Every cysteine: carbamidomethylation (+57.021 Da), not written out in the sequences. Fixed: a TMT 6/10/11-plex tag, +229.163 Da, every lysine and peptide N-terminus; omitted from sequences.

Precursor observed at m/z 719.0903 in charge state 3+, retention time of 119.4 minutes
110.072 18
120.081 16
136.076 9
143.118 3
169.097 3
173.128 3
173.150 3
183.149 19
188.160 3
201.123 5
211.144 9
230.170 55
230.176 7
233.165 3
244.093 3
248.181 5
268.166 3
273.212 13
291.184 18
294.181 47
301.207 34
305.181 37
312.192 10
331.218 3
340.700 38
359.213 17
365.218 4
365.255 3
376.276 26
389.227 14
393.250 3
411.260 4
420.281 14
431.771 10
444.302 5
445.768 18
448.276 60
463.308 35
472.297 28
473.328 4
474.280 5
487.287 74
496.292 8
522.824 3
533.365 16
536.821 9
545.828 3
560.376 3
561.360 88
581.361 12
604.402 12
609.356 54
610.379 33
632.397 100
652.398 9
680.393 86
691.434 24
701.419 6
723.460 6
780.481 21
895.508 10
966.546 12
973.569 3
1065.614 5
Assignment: ELHAPLTVVADGLFSK, probability 99%
Modified residues: only the fixed ones; Chemical formula: C94[13C]8H165N21[15N]2O27; Calculated monoisotopic mass: 2154.2454 Da; Error: +1.7 ppm; Organism: Homo sapiens; Precursor neutral mass: 2154.249 Da; Stretches of unproven order: none
Fragment matches:
y1	376.276
y2	463.308
y3	610.379
y4	723.460
y5	780.481
y6	895.508
y7	966.546
y8	1065.614
b1	359.213
b2	472.297
b3	609.356
b3 2+	305.181
b4	680.393
b4 2+	340.700
b5 2+	389.227
b6 2+	445.768
b7 2+	496.292
b8 2+	545.828
b7-H2O	973.569
b7-H2O 2+	487.287
b8-H2O 2+	536.821
a1	331.218
a2	444.302
a3	581.361
a4	652.398
internal AP	169.097
internal TV-CO	173.128
internal PL-CO	183.149
internal TV	201.123
internal PL	211.144
internal ADG	244.093
internal PLT-H2O	294.181
internal PLT	312.192
internal PLTV	411.260
immonium H	110.072
immonium F	120.081
intact tag	230.170

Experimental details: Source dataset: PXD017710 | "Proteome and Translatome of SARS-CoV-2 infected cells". This sample is of Homo sapiens origin. Recorded for this sample: run type: fraction series; material: cells; fraction: 6. The proteins were cleaved with trypsin. Fragmentation by HCD; spectra measured on Q Exactive HF.